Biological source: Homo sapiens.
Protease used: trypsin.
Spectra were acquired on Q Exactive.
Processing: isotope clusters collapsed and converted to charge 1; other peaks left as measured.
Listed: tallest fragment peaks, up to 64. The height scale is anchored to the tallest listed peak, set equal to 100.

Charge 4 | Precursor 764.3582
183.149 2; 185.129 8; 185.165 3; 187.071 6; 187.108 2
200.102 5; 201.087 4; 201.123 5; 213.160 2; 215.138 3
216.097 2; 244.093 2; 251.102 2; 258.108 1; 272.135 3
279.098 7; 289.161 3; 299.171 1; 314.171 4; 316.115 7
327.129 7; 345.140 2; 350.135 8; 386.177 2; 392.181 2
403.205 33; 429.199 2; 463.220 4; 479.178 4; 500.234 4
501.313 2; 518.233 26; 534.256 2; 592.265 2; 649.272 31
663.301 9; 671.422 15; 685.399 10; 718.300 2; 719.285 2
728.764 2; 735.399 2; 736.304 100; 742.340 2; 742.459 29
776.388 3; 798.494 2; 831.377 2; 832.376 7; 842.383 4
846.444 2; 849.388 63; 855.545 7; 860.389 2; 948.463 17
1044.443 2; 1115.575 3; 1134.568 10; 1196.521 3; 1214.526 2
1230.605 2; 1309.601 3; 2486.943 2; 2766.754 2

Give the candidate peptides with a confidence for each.
ALYDAELSQM[+15.9949]QTHISDTSVVLSMDNNR
Match probability: 0.99
Other candidates: none close

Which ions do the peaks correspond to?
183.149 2 ?; 185.129 8 b2; 185.165 3 internal VL-CO; 187.071 6 internal DA; 187.108 2 internal SV
200.102 5 ?; 201.087 4 internal AE; 201.123 5 internal LS; 213.160 2 internal VL; 215.138 3 ?
216.097 2 internal SQ; 244.093 2 ?; 251.102 2 internal YD-CO; 258.108 1 ?; 272.135 3 y2-NH3
279.098 7 internal YD; 289.161 3 y2; 299.171 1 ?; 314.171 4 internal AEL; 316.115 7 internal DAE
327.129 7 ?; 345.140 2 ?; 350.135 8 internal YDA; 386.177 2 y3-NH3; 392.181 2 internal LYD
403.205 33 y3; 429.199 2 internal DAEL; 463.220 4 b4; 479.178 4 internal YDAE; 500.234 4 ?
501.313 2 ?; 518.233 26 y4; 534.256 2 b5; 592.265 2 ?; 649.272 31 y5
663.301 9 b6; 671.422 15 ?; 685.399 10 ?; 718.300 2 y6-H2O; 719.285 2 y6-NH3
728.764 2 ?; 735.399 2 ?; 736.304 100 y6; 742.340 2 ?; 742.459 29 ?
776.388 3 b7; 798.494 2 ?; 831.377 2 y7-H2O; 832.376 7 ?; 842.383 4 ?
846.444 2 ?; 849.388 63 y7; 855.545 7 ?; 860.389 2 ?; 948.463 17 y8
1044.443 2 ?; 1115.575 3 ?; 1134.568 10 y10; 1196.521 3 ?; 1214.526 2 ?
1230.605 2 ?; 1309.601 3 ?; 2486.943 2 ?; 2766.754 2 ?

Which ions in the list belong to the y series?
y2, y3, y4, y5, y6, y7, y8 and y10.